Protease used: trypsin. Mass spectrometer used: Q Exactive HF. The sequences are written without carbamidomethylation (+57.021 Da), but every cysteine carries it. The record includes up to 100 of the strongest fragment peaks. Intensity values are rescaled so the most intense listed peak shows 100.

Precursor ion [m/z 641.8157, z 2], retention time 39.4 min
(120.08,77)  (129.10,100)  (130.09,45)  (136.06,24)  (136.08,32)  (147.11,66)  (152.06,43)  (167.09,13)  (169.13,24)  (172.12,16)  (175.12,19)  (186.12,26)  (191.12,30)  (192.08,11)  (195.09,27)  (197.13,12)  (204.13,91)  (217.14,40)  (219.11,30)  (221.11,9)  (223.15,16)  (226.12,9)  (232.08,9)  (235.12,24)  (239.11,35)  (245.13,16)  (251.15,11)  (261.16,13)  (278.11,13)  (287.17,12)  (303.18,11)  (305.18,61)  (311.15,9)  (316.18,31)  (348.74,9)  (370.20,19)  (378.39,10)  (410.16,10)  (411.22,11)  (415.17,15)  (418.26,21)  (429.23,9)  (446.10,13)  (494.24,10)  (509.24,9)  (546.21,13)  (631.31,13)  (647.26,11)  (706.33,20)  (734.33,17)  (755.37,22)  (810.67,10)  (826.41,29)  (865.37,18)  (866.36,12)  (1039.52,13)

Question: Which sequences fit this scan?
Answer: FATHGGYMLTGK
Match confidence: firm, 99%
Lower-ranked matches: n/a

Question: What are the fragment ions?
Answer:
mz,ion
147.11,y1+
204.13,y2+
305.18,y3+
418.26,y4+
826.41,y8+
219.11,b2+
734.33,b7+
865.37,b8+
129.10,y1-H2O+
130.09,y1-NH3+
186.12,y2-H2O+
287.17,y3-H2O+
191.12,a2+
706.33,a7+
167.09,internal HG-CO
195.09,internal HG
217.14,internal ML-CO
221.11,internal TH-H2O
239.11,internal TH
245.13,internal ML
278.11,internal GGY
415.17,internal HGGY
509.24,internal YMLT
120.08,immonium F
136.08,immonium Y